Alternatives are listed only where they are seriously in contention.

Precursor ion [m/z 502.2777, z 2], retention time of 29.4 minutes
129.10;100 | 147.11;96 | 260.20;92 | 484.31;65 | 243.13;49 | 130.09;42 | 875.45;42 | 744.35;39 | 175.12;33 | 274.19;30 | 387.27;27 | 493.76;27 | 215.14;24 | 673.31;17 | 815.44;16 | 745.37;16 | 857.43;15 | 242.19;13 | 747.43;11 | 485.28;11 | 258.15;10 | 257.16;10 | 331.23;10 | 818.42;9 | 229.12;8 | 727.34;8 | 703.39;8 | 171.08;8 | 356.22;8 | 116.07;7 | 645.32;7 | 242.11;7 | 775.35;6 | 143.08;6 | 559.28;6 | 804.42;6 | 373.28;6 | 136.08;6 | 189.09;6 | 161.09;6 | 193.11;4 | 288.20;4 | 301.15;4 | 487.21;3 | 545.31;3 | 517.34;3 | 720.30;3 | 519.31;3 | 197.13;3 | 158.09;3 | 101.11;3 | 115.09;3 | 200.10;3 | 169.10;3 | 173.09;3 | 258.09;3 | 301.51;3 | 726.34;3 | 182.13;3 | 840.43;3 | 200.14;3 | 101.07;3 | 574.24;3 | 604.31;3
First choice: KGDADSVAIK, very likely, 90%
Elemental formula: C42H74N12O16
Monoisotopic mass: 1002.5346 Da
Precursor mass error: +6.2 ppm
Backbone bonds with an ion: 8 of 9
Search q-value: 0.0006
Taxon: Gallus gallus
Stretches of unproven order: A4-D5
Marked peaks:
129.10;100 (y1-H2O+) | 147.11;96 (y1+) | 260.20;92 (y2+) | 484.31;65 (?) | 243.13;49 (?) | 130.09;42 (y1-NH3+) | 875.45;42 (y9+) | 744.35;39 (b8+) | 175.12;33 (?) | 274.19;30 (?) | 387.27;27 (?) | 493.76;27 (precursor-NH3++) | 215.14;24 (?) | 673.31;17 (b7+) | 815.44;16 (?) | 745.37;16 (?) | 857.43;15 (b9+) | 242.19;13 (y2-H2O+) | 747.43;11 (?) | 485.28;11 (?) | 258.15;10 (int SVA) | 257.16;10 (?) | 331.23;10 (y3+) | 818.42;9 (y8+) | 229.12;8 (?) | 727.34;8 (b8-NH3+) | 703.39;8 (y7+) | 171.08;8 (?) | 356.22;8 (?) | 116.07;7 (?) | 645.32;7 (a7+) | 242.11;7 (?) | 775.35;6 (?) | 143.08;6 (?) | 559.28;6 (?) | 804.42;6 (?) | 373.28;6 (?) | 136.08;6 (?) | 189.09;6 (?) | 161.09;6 (?) | 193.11;4 (?) | 288.20;4 (?) | 301.15;4 (b3+) | 487.21;3 (b5+) | 545.31;3 (?) | 517.34;3 (y5+) | 720.30;3 (?) | 519.31;3 (?) | 197.13;3 (?) | 158.09;3 (?) | 101.11;3 (a1+) | 115.09;3 (?) | 200.10;3 (?) | 169.10;3 (b2-NH3+) | 173.09;3 (?) | 258.09;3 (?) | 301.51;3 (?) | 726.34;3 (b8-H2O+) | 182.13;3 (?) | 840.43;3 (?) | 200.14;3 (?) | 101.07;3 (?) | 574.24;3 (b6+) | 604.31;3 (?)

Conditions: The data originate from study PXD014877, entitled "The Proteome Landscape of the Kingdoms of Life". Digest: trypsin. Which instrument and fragmentation? Q Exactive and HCD.